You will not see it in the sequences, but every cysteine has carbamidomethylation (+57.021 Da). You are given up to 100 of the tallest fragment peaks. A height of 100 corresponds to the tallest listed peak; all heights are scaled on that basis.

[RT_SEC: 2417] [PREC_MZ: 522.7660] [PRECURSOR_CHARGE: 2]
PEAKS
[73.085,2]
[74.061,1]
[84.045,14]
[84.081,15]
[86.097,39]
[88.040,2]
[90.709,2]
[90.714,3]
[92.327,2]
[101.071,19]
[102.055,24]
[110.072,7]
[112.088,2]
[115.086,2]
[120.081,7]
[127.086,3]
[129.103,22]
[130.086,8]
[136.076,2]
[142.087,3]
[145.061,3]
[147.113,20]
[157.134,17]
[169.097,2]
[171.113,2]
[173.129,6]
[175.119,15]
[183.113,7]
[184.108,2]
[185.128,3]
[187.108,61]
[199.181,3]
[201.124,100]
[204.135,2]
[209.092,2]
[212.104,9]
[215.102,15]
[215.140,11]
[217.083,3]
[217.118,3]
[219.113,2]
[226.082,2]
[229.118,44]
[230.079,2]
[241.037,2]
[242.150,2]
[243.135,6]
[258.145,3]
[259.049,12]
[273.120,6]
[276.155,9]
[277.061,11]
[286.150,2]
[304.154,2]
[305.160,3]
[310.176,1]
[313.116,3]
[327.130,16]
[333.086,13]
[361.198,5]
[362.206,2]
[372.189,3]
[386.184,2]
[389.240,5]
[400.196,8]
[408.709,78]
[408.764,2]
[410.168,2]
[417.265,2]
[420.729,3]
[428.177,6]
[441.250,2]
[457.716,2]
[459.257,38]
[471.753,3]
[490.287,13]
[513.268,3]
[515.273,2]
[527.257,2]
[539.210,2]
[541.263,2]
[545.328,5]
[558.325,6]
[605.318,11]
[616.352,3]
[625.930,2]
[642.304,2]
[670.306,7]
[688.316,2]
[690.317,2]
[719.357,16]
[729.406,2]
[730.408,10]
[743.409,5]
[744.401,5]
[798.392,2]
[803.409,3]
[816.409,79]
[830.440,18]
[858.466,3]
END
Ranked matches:
1. VEPNDTLEK (confidence 0.99)
PTMs: none
Elemental formula: C44H73N11O18
Monoisotopic mass: 1043.5135 Da
Mass error: +3.8 ppm
Matched intensity: 59%
Backbone bonds with an ion: 7 of 8
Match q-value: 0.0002
Taxon: Mus musculus
Measured neutral mass: 1043.517 Da
Order taken from the database: V1-E2
Fragment annotation: [(201.124, "a2+"), (816.409, "y7+"), (408.709, "y7++"), (229.118, "b2+"), (86.097, "Imm-L/I"), (102.055, "Imm-E"), (129.103, "y1-H2O+"), (147.113, "y1+"), (719.357, "y6+"), (327.130, "int(PND)"), (84.081, "Imm-K-NH3"), (84.045, "Imm-E-H2O"), (490.287, "y4+"), (605.318, "y5+"), (215.140, "int(TL)"), (276.155, "y2+"), (212.104, "int(PN)"), (400.196, "y7-NH3++"), (130.086, "y1-NH3+"), (670.306, "int(PNDTLE)"), (428.177, "int(PNDT)"), (243.135, "int(LE)"), (389.240, "y3+"), (217.083, "int(DT)"), (258.145, "y2-H2O+"), (798.392, "y7-H2O+"), (184.108, "int(PN-CO)"), (541.263, "int(PNDTL)"), (88.040, "Imm-D"), (230.079, "int(ND)"), (74.061, "Imm-T")]

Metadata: Sampled organism(s): Mus musculus. Sample conditions: strain: LLCsr; tumor type: lung cancer; extract: membrane-enriched fraction. The digesting enzyme was trypsin. Precursors were fragmented using HCD; instrument: Q Exactive.